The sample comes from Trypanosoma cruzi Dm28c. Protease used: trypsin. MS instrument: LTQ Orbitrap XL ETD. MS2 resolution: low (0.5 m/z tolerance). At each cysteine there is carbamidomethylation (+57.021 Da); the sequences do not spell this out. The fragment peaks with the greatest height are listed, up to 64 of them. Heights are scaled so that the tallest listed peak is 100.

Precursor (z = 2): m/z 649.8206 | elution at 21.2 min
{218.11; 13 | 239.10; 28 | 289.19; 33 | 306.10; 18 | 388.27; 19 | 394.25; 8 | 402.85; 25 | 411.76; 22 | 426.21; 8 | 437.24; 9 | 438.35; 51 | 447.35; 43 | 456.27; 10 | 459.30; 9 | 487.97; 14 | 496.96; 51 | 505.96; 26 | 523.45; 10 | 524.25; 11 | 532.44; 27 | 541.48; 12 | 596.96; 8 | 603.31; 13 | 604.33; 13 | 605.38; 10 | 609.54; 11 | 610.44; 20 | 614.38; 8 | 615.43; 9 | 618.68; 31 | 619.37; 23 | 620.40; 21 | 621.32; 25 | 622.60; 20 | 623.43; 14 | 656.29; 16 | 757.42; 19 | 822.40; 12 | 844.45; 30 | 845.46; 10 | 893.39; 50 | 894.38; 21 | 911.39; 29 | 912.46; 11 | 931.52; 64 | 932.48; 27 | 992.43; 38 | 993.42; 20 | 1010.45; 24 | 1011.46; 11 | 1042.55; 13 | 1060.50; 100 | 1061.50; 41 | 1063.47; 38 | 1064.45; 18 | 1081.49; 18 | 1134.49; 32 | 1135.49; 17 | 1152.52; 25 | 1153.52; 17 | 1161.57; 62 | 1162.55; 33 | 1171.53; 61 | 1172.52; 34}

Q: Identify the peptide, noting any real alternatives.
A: HTESSNPSAVAAK
Conf.: almost certain, 99%

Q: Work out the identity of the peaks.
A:
ion	m/z
y2+	218.11
b2+	239.10
y3+	289.19
y4+	388.27
b4-H2O+	437.24
y5+	459.30
b5-H2O+	524.25
b6+	656.29
y8+	757.42
b8-H2O+	822.40
y9+	844.45
y9+ M+1	845.46
b9-H2O+	893.39
b9+	911.39
b9+ M+1	912.46
y10+	931.52
y10+ M+1	932.48
b10-H2O+	992.43
b10+	1010.45
b10+ M+1	1011.46
y11-H2O+	1042.55
y11+	1060.50
y11+ M+1	1061.50
b11-H2O+	1063.47
b11+	1081.49
b12-H2O+	1134.49
b12+	1152.52
b12+ M+1	1153.52
y12+	1161.57
y12+ M+1	1162.55

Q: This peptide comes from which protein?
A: MSP domain-containing protein (TCDM_13989, V5BI56), residues 174 to 186.

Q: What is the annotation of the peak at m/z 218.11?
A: Ion: y2+. m/z: 218.11. Corresponds to the last 2 residues (AK), charge 1+.